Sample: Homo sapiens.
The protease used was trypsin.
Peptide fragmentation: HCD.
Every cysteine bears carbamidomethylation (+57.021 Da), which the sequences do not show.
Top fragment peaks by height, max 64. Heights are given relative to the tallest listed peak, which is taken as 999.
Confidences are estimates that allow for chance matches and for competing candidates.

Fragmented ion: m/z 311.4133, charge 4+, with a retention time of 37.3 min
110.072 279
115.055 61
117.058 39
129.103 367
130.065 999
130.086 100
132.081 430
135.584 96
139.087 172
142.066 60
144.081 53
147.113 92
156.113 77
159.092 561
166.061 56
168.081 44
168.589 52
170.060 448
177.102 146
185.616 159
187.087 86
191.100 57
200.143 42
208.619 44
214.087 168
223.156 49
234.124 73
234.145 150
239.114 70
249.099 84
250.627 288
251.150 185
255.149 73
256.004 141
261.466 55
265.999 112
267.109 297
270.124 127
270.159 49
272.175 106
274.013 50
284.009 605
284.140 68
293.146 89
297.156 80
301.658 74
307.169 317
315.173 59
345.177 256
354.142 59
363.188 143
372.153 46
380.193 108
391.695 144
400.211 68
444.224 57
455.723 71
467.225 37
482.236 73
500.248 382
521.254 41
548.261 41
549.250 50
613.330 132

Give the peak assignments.
159.092 is imm. W, 500.248 is y4, 129.103 is y1-H2O, 307.169 is y5 2+, 250.627 is y4 2+, 110.072 is imm. H, 345.177 is y3-H2O, 234.145 is y2, 391.695 is y6-NH3 2+, 363.188 is y3, 613.330 is y5, 380.193 is internal LHE, 130.086 is y1-NH3, 147.113 is y1, 482.236 is y4-H2O, 455.723 is y7-H2O 2+, 400.211 is y6 2+, 354.142 is internal HES, 444.224 is b3, 467.225 is internal LHES

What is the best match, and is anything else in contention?
KWEWLHESK
Certainty: probable, 95%

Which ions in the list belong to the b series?
b3.

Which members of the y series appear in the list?
y1, y2, y3, y4, y5 and y6.